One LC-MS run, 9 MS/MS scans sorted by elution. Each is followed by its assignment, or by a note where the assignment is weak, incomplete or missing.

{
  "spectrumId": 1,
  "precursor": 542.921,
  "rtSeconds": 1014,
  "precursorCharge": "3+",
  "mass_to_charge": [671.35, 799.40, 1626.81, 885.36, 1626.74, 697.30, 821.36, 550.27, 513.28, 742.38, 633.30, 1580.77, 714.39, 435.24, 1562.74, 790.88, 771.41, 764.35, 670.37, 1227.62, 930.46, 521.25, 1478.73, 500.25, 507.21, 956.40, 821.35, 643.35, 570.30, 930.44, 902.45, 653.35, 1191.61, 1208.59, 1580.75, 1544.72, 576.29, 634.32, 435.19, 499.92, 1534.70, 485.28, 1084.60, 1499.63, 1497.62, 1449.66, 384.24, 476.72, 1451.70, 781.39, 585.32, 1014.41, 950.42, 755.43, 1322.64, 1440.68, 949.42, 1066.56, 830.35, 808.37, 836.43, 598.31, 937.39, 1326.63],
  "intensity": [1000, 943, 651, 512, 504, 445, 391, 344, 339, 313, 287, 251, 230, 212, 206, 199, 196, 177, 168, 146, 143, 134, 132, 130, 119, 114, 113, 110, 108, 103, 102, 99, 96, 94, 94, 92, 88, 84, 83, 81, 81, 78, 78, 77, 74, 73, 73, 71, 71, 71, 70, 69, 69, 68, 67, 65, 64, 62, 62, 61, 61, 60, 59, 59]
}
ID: LRNQ(+0.98)TGAGMM(+15.99)DC(+57.02)KK
Probability: 0.80
Lower-ranked matches: LRN(+0.98)QTGAGMM(+15.99)DC(+57.02)KK [0.20]
The fragments leave the site open.
Organism: Chryseobacterium nematophagum
Interpreted peaks (best match): 435.24: y3 | 550.27: y4 | 697.30: y5 | 885.36: y7 | 956.40: y8 | 507.21: y9++ | 384.24: b3 | 513.28: b4 | 671.35: b6 | 742.38: b7 | 799.40: b8 | 930.44: b9 | 633.30: y5-CH4SO | 764.35: y6-CH4SO | 821.36: y7-CH4SO | 949.42: y9-CH4SO | 1449.66: y13-CH4SO | 781.39: b8-H2O | 485.28: a4 | 643.35: a6 | 714.39: a7 | 771.41: a8 | 902.45: a9 | 1626.74: precursor | 950.42: y9-CH4SO iso1

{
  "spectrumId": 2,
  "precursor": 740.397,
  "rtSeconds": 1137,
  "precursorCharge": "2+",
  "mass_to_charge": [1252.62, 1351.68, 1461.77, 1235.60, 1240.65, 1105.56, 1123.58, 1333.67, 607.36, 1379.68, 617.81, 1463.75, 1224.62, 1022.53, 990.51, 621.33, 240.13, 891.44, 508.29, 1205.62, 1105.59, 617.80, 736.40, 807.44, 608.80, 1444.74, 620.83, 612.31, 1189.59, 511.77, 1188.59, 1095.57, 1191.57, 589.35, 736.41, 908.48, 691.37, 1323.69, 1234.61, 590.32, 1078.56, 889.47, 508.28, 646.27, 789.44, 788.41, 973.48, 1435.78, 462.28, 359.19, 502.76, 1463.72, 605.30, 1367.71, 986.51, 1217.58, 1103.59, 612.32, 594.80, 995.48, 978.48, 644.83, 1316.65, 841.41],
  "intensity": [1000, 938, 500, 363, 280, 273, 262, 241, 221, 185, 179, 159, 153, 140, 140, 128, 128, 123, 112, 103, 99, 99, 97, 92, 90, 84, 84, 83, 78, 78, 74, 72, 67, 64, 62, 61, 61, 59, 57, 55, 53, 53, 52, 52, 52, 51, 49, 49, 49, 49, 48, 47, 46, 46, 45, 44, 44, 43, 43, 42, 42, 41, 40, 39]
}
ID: unidentified

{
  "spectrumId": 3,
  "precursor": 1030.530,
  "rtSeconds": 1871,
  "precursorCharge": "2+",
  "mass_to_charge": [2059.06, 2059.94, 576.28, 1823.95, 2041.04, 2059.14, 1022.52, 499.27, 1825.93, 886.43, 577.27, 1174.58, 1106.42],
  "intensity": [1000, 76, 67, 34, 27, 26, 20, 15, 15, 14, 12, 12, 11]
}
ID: HVVYSVTVNNKEIPNMSK at M+1
Probability: 0.45
Lower-ranked matches: none found
Interpreted peaks: 576.28: y5 | 1174.58: y10 | 499.27: b4 | 1825.93: b16 | 2059.06: precursor

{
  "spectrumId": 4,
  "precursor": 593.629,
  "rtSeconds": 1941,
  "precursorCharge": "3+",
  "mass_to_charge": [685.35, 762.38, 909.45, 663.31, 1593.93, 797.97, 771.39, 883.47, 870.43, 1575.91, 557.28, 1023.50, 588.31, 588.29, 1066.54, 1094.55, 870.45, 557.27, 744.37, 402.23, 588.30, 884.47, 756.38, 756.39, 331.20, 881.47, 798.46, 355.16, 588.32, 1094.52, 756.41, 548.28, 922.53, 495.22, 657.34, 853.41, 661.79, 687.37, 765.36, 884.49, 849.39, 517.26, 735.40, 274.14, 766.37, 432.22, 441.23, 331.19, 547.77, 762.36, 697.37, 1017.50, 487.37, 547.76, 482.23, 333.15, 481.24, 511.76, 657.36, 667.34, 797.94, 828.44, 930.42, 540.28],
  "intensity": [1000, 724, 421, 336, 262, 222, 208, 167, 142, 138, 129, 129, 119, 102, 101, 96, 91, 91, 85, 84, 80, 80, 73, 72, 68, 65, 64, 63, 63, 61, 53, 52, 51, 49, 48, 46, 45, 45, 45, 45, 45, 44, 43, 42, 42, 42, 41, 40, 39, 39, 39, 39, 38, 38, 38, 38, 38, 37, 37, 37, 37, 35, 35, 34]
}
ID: VRYEN(+0.98)VFNAPADAPSK
Probability: 0.98
Lower-ranked matches: none found
Matched intensity: 53% | Backbone bonds with an ion: 11 of 15 | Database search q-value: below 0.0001 | Organism: Chryseobacterium nematophagum
Interpreted peaks: 331.20: y3 | 402.23: y4 | 517.26: y5 | 588.30: y6 | 685.35: y7 | 756.39: y8 | 870.43: y9 | 1017.50: y10 | 762.36: y14++ | 548.28: b4 | 663.31: b5 | 762.38: b6 | 909.45: b7 | 1023.50: b8 | 1094.52: b9 | 547.77: b9++ | 667.34: y7-H2O | 853.41: y9-NH3 | 744.37: b6-H2O | 355.16: int APAD | 432.22: int VFNA

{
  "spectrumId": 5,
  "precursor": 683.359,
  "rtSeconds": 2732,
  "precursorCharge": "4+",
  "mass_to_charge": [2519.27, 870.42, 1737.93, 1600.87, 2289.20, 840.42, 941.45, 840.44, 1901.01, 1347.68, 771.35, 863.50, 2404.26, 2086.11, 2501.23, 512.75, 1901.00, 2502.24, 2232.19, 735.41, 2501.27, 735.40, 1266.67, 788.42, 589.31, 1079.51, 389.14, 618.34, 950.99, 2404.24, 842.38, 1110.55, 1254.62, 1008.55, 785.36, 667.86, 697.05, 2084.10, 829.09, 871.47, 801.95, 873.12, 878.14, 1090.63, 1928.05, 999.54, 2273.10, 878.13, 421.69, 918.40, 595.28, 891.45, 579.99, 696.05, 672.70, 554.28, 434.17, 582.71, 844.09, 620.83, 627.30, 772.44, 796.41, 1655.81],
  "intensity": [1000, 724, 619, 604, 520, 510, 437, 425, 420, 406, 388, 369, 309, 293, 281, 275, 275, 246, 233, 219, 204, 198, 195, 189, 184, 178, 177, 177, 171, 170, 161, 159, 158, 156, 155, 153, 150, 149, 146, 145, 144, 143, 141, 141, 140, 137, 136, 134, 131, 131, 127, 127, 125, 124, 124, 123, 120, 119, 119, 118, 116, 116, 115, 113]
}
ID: VIDNGFAIYHGPINQ(+0.98)NLKFENVVK
Probability: 0.50
Lower-ranked matches: VIDNGFAIYHGPIN(+0.98)QNLKFENVVK [0.25]
The fragments leave the site open.
Interpreted peaks (best match): 735.40: y6 | 863.50: y7 | 1090.63: y9 | 1600.87: y14 | 1737.93: y15 | 579.99: y15+++ | 1901.00: y16 | 950.99: y16++ | 2232.19: y19 | 2289.20: y20 | 829.09: b22+++ | 2501.23: y22-NH3 | 434.17: int DNGF | 2502.24: y22-NH3 iso1

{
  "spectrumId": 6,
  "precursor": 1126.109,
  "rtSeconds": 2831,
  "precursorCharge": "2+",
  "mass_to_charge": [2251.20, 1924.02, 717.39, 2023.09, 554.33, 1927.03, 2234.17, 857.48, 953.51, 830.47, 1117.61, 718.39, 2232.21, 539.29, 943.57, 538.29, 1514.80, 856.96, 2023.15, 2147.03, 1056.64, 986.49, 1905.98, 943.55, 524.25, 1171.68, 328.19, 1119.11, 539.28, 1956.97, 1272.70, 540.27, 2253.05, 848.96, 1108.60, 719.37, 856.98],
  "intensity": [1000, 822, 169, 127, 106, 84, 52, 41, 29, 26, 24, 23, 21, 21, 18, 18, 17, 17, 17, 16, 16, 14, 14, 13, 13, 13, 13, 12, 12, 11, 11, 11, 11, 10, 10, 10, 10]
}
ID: QVVPNPTNQTDILIYPNPVK at M+1
Probability: 0.70
Lower-ranked matches: Q(+0.98)VVPNPTNQTDILIYPNPVK [0.15]
The 1 Da shift has two readings: isotope or deamidation.
Interpreted peaks (best match): 554.33: y5 | 717.39: y6 | 830.47: y7 | 943.57: y8 | 1056.64: y9 | 1171.68: y10 | 1272.70: y11 | 1514.80: y13 | 856.96: y15++ | 1924.02: y17 | 2023.09: y18 | 538.29: b5 | 1905.98: y17-H2O | 953.51: y17-H2O++ | 718.39: b7-H2O | 719.37: b7-NH3 | 524.25: int PNPTN

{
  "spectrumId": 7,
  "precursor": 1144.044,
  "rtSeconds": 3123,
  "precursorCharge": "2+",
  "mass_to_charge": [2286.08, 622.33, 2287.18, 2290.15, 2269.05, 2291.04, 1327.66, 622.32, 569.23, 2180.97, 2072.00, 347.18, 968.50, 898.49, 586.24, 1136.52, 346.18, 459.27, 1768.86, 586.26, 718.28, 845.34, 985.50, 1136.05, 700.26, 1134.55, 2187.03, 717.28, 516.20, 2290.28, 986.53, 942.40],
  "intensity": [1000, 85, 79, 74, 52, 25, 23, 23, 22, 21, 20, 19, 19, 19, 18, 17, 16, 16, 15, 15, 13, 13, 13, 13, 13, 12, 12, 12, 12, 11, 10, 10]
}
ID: NTN(+0.98)GQAMQIDNLSYIYLGNR at M+1
Probability: 0.70
Lower-ranked matches: NTN(+0.98)GQAMQ(+0.98)IDNLSYIYLGNR [0.10]
The 1 Da shift has two readings: isotope or deamidation.
Interpreted peaks (best match): 346.18: y3 | 459.27: y4 | 622.33: y5 | 898.49: y7 | 985.50: y8 | 1327.66: y11 | 516.20: b5 | 718.28: b7 | 569.23: b6-H2O | 700.26: b7-H2O | 942.40: b9-NH3 | 1134.55: precursor-H2O++ | 2286.08: precursor

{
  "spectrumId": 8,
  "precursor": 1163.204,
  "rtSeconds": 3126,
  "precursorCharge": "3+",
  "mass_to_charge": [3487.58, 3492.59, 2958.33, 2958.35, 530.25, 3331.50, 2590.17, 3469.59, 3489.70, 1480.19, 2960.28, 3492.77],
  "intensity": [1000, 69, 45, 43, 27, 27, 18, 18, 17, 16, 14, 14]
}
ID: GVTGSGAPVGDPFDIDYVAHEMGHQ(+0.98)FGANHTFR
Probability: 0.25
Lower-ranked matches: GVTGSGAPVGDPFDIDYVAHEMGHQFGAN(+0.98)HTFR [0.20]
The fragments leave the site open.
Interpreted peaks (best match): 2590.17: y22 | 2958.33: y26 | 3331.50: y31 | 530.25: b7 | 3487.58: precursor

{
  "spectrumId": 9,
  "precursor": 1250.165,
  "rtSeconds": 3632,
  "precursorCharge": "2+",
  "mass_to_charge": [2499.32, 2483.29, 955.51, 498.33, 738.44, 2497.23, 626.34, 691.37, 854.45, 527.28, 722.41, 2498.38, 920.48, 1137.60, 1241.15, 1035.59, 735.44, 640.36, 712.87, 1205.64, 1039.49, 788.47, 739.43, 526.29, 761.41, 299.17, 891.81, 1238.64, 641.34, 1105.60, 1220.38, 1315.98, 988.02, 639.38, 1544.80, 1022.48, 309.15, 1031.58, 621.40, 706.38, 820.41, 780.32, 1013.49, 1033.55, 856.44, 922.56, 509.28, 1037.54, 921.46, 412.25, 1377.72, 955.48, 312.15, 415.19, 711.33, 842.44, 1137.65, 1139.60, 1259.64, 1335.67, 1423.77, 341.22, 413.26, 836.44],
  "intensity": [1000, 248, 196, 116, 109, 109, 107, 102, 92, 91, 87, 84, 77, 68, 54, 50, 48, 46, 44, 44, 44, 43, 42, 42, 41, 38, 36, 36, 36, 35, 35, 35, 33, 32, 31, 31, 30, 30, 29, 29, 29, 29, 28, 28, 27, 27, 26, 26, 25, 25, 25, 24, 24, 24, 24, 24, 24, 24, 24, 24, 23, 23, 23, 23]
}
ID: LINAN(+0.98)IVDTPLETAITQTVN(+0.98)GTAK
Probability: 0.80
Lower-ranked matches: LIN(+0.98)ANIVDTPLETAITQTVN(+0.98)GTAK [0.05]
The fragments leave the site open.
Organism: Chryseobacterium nematophagum
Interpreted peaks (best match): 691.37: y7 | 920.48: y9 | 1033.55: y10 | 1205.64: y12 | 1544.80: y15 | 341.22: b3 | 527.28: b5 | 640.36: b6 | 739.43: b7 | 854.45: b8 | 955.51: b9 | 921.46: y18-H2O++ | 509.28: b5-H2O | 722.41: b7-NH3 | 836.44: b8-H2O | 1377.72: b13-H2O | 1241.15: precursor-H2O++ | 2499.32: precursor

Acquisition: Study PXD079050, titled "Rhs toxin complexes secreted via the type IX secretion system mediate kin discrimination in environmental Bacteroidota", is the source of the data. Taxon: Chryseobacterium nematophagum. Sample details: material: culture supernatant (secreted proteins); genotype: wild type; time: overnight culture; extract: TCA precipitation. Cleaved with trypsin. Spectra were acquired on timsTOF HT.